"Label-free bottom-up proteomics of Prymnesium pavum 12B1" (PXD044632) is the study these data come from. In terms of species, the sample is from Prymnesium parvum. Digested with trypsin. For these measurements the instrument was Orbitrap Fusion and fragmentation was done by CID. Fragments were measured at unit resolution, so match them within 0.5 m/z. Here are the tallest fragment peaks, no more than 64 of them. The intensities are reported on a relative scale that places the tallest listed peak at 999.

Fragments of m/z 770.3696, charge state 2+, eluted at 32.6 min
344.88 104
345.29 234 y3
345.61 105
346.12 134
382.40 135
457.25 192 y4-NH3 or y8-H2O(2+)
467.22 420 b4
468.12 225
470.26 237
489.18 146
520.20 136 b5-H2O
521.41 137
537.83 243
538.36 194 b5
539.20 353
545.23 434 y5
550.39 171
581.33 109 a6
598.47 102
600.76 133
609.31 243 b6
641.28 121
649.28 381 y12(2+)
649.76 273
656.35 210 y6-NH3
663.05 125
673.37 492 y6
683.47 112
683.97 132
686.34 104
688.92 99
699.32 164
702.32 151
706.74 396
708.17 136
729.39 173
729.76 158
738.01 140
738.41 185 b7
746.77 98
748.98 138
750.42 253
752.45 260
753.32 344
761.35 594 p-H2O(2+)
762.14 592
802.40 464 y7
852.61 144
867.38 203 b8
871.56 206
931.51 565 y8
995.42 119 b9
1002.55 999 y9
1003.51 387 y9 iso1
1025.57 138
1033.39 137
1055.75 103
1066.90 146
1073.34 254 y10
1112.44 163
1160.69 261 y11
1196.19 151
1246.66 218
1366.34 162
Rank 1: LEHSAAEEQAEAVR [confident]
Mods: none; Elemental formula: C63H102N20O25; Calculated mass: 1538.7325 Da; Error: -5.1 ppm; Intensity explained: 48%; Protein: Parahox neighbor (AB1Y20_014783, A0AB34IBV9); Residues: 139-152